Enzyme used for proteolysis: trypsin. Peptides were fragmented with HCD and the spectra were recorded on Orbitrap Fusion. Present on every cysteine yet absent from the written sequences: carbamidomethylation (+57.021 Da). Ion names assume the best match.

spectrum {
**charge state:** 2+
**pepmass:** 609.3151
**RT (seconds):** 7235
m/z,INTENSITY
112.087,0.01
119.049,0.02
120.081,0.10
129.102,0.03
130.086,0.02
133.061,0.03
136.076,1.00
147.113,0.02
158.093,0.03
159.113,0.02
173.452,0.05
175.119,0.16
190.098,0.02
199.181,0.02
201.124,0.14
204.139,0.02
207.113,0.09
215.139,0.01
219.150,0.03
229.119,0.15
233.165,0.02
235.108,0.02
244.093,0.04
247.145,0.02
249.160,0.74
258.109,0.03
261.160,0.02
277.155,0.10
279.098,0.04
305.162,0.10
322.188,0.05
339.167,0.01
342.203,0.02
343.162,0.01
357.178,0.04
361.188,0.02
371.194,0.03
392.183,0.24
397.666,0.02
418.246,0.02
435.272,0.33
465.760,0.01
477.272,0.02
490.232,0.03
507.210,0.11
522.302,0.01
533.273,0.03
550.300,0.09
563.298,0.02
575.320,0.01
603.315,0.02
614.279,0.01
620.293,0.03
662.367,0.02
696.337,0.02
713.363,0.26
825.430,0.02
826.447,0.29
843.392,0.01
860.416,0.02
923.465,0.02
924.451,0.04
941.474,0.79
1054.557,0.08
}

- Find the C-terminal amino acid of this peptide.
  Arginine [R].

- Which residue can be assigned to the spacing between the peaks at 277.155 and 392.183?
  They sit 115.028 apart, and that matches aspartate (D) (residue mass 115.027).

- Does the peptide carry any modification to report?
  No modifications to list.

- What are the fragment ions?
  136.076 is imm. Y | 941.474 is y7 | 249.160 is a2 | 435.272 is y3 | 826.447 is y6 | 713.363 is y5 | 392.183 is b3 | 175.119 is y1 | 229.119 is int. ID | 201.124 is int. ID-CO | 507.210 is int. DIYD | 120.081 is imm. F | 305.162 is y2-NH3 | 277.155 is b2 | 550.300 is y4 | 1054.557 is y8 | 322.188 is y2 | 924.451 is y7-NH3 | 279.098 is int. YD | 533.273 is y4-NH3 | 158.093 is y1-NH3 | 418.246 is y3-NH3 | 233.165 is int. IF-CO | 261.160 is int. IF | 696.337 is y5-NH3 | 342.203 is int. IDI | 923.465 is y7-H2O | 112.087 is imm. R-NH3

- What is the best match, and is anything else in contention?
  {"YIDIYDIFR": "very strong, 99%"}